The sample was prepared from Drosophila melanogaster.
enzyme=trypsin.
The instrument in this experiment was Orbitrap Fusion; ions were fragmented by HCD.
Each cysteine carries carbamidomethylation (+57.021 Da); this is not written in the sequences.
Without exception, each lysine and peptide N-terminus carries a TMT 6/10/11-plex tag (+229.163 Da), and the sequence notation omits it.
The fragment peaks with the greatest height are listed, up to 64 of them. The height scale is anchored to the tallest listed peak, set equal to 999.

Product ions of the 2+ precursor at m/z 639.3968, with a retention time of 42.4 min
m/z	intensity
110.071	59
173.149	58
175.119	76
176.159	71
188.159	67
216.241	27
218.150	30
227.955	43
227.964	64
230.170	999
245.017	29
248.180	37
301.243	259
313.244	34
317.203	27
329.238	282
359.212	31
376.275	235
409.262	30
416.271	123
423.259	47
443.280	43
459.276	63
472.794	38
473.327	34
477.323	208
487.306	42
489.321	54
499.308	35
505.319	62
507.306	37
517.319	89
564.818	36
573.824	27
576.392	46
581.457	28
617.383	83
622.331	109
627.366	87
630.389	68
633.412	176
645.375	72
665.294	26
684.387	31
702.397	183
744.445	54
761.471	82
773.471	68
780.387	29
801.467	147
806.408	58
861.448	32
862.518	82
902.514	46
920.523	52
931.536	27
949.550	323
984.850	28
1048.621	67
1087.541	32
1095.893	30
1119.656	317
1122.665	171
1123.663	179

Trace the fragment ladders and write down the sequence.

Converting the precursor at m/z 639.3968 (2+) to neutral mass gives 1276.779 Da.

Start at 19.018 (water plus a proton) and follow the y series from the C-terminus:
y1 376.275: +357.257 = K(+229.16)
y2 477.323: +101.048 = T
y3 576.392: +99.069 = V
y4 633.412: +57.020 = G
y5 761.471: +128.059 = Q
y6 862.518: +101.047 = T
y7 949.550: +87.032 = S
Last y -> MH+ (whole peptide): 328.24 = V with the terminal +229.16

In the b series, reading runs from the N-terminus and begins at a proton (1.007):
b1 329.238: +328.231 = V with the terminal +229.16
b2 416.271: +87.033 = S
b3 517.319: +101.048 = T
b4 645.375: +128.056 = Q
b5 702.397: +57.022 = G
b6 801.467: +99.070 = V
b7 902.514: +101.047 = T
Last b -> MH+ - H2O (whole peptide): 357.26 = K(+229.16)

The match is the peptide VSTQGVTK. Its calculated mass is 1276.776 Da.

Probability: 99%
Fragment annotation:
| m/z | ion |
|---|---|
| 376.28 | y1 |
| 477.32 | y2 |
| 576.39 | y3 |
| 633.41 | y4 |
| 761.47 | y5 |
| 862.52 | y6 |
| 949.55 | y7 |
| 329.24 | b1 |
| 416.27 | b2 |
| 517.32 | b3 |
| 645.38 | b4 |
| 702.40 | b5 |
| 801.47 | b6 |
| 902.51 | b7 |
| 744.45 | y5-NH3 |
| 931.54 | y7-H2O |
| 499.31 | b3-H2O |
| 627.37 | b4-H2O |
| 684.39 | b5-H2O |
| 301.24 | a1 |
| 489.32 | a3 |
| 617.38 | a4 |
| 773.47 | a6 |
| 630.39 | parent-H2O++ |
| 230.17 | cleaved tag |